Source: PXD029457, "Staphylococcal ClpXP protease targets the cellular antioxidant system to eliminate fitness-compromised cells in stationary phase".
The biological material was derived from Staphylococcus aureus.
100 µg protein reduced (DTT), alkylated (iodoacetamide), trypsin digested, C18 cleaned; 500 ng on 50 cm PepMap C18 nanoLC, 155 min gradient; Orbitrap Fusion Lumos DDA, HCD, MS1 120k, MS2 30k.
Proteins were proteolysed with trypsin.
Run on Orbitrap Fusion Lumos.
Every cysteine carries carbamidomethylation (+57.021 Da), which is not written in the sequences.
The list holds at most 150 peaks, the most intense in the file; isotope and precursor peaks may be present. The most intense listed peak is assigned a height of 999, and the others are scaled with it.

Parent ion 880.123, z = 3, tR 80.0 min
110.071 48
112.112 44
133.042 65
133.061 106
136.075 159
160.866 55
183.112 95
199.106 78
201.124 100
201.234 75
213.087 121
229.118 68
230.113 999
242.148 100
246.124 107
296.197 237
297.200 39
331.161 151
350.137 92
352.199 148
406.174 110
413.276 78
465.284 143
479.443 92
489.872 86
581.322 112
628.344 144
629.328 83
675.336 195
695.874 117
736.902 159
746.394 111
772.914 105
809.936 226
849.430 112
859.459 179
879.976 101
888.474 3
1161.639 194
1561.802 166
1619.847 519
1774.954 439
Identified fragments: y1 = 133.06; y2 = 230.11; y3 = 331.16; b3 = 352.20; b4 = 465.28; b5 = 628.34; b10 = 1161.64; b10^2 = 581.32; b15^2 = 809.94; b16^2 = 859.46; b17 = 1774.95; y2-17 = 213.09; b13-18^2 = 736.90; internal-PT = 199.11; internal-VE-28 = 201.12; internal-VE = 229.12; internal-IQ = 242.15; internal-GYE = 350.14; H immonium = 110.07; Y immonium = 136.08
Interpretation: LTHLYPTHVVVETAGVGYEIQTPN
Reliability: 90%
Molecular formula: C120H184N30O37
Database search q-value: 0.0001
Protein match: Holliday junction branch migration complex subunit RuvA (ruvA, P66748)
Residues: 9-32
Protein's organism: Staphylococcus aureus
Specificity: one end was not made by the enzyme
Order not shown by the fragments: L1-H3, P6-V10, V11-G15, Y18-Q21